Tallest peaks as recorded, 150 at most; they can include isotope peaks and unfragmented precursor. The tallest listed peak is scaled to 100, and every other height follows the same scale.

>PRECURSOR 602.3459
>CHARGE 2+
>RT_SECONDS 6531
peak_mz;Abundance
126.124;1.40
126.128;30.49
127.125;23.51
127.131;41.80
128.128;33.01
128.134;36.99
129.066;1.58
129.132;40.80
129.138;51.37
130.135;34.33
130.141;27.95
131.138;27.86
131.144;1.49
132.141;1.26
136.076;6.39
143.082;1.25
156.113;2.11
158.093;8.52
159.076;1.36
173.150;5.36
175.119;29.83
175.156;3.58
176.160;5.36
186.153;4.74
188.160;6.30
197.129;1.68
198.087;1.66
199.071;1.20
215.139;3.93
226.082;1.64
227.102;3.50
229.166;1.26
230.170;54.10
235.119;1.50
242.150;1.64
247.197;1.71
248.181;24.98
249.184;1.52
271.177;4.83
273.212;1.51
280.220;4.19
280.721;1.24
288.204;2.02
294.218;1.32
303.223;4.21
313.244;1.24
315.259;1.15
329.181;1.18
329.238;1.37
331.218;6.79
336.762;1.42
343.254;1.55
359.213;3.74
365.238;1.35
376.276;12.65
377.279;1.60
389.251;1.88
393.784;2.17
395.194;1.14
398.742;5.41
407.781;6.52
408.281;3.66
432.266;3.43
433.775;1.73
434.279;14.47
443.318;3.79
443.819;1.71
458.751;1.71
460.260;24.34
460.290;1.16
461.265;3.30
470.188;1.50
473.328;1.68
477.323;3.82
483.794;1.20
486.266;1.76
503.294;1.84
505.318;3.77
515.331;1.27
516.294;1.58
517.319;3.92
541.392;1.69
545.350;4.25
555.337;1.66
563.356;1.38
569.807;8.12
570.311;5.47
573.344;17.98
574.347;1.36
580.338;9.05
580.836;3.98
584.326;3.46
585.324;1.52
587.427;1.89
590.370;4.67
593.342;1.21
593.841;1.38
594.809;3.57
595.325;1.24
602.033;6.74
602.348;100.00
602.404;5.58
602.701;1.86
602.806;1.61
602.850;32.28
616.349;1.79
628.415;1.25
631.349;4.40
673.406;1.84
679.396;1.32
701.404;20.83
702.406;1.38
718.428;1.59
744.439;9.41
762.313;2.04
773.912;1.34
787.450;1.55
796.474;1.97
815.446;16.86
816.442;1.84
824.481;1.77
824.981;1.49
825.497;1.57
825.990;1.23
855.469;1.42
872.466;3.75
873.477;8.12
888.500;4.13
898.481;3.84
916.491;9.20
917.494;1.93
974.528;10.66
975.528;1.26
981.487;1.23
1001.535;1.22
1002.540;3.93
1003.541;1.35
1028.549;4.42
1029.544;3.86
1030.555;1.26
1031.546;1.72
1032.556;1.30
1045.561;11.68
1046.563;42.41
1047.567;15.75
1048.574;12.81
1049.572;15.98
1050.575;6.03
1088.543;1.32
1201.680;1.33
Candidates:
1. [TMT6plex]-TELQNTLR - secure
PTMs: a TMT 6/10/11-plex tag on the N-terminus
Elemental formula: C48[13C]4H91N14[15N]O17
Monoisotopic mass: 1202.6822 Da
Precursor mass error: -4.1 ppm
Intensity explained: 62%
Bonds covered: 7 of 7
Protein match: Oxysterol-binding protein 1 (OSBP, P22059)
Protein positions: 205-212
Organism: Homo sapiens
Precursor neutral mass: 1202.677 Da
Residues the ladder does not order: none
Explained peaks:
  175.119 y1
  288.204 y2
  389.251 y3
  503.294 y4
  631.349 y5
  744.439 y6
  873.477 y7
  331.218 b1
  460.260 b2
  573.344 b3
  701.404 b4
  815.446 b5
  916.491 b6
  158.093 y1-NH3
  271.177 y2-NH3
  486.266 y4-NH3
  855.469 y7-H2O
  555.337 b3-H2O
  898.481 b6-H2O
  303.223 a1
  432.266 a2
  545.350 a3
  673.406 a4
  787.450 a5
  888.500 a6
  593.342 prec-H2O²⁺
  593.841 prec-NH3²⁺
  602.348 prec²⁺
  329.181 int NTL
  230.170 cleaved tag
  126.124 reporter
  126.128 reporter
  127.125 reporter
  127.131 reporter
  128.128 reporter
  128.134 reporter
  129.132 reporter
  129.138 reporter
  130.135 reporter
  130.141 reporter
  131.138 reporter
  131.144 reporter
  132.141 reporter isotope
  461.265 b2 isotope
  574.347 b3 isotope
  702.406 b4 isotope
  917.494 b6 isotope

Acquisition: Taxonomy: Homo sapiens. Recorded for this sample: material: lung tissue; clinical group: never-smoker lung adenocarcinoma without EGFR or ALK alteration; extract: tryptic peptides, high-pH reversed-phase fraction, global proteome; fraction: 10. Proteins were cut into peptides with trypsin. Run on Q Exactive, fragmented with HCD.